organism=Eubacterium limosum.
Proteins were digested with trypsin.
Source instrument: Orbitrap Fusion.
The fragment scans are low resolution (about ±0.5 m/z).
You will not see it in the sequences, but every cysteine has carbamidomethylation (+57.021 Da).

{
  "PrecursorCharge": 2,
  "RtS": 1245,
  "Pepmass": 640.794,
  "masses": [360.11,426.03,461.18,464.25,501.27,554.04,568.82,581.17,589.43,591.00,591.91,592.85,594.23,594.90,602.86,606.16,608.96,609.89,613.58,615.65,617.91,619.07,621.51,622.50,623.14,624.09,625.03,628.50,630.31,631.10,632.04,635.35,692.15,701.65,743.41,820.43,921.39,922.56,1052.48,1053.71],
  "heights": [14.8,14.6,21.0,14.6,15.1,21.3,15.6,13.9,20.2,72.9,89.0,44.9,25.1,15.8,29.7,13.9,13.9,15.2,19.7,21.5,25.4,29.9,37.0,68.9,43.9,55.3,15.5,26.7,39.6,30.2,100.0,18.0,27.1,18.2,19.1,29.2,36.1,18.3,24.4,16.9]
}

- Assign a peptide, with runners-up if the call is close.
  NNMTQVETSEK (confidence 0.99)

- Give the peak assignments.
  - y4, 464.25
- y7, 820.43
- y8, 921.39
- y9, 1052.48
- b3, 360.11
- b4, 461.18
- precursor-H2O(2+), 632.04
- y8 M+1, 922.56

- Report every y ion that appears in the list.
  y4, y7, y8 and y9.